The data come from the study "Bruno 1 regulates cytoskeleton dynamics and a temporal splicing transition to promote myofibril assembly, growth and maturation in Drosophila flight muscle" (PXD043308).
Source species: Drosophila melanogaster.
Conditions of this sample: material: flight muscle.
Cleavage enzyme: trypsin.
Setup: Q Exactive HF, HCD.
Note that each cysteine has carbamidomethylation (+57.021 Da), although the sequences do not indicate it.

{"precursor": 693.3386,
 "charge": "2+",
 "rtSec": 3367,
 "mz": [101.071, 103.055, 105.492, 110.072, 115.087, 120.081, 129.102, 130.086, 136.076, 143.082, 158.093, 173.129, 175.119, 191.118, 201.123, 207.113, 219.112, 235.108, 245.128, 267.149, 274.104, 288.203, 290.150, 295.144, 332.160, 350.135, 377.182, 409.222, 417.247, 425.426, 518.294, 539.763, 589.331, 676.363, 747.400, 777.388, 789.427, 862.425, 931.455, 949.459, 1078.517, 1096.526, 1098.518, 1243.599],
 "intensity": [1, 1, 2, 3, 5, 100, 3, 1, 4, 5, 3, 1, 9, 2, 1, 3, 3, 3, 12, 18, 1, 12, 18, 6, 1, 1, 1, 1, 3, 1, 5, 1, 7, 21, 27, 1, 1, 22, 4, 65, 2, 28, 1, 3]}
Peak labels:
y1: 175.119
y2: 288.203
y3: 417.247
y4: 518.294
y5: 589.331
y6: 676.363
y7: 747.400
y8: 862.425
y9: 949.459
y10: 1096.526
y11: 1243.599
b2: 143.082
b3: 290.150
y1-NH3: 158.093
y9-H2O: 931.455
y10-H2O: 1078.517
y10-H2O++: 539.763
a2: 115.087
int(AF-CO): 191.118
int(FS-CO): 207.113
int(AF): 219.112
int(FS): 235.108
int(FF-CO): 267.149
int(SDA): 274.104
int(FF): 295.144
int(FSD): 350.135
imm. F: 120.081
Proposed sequence: AAFFSDASATELR 99%
Precursor error: +0.3 ppm | Share of listed intensity explained: 91% | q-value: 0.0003 | Observed mass: 1384.663 Da | Residues whose order the peaks leave open: none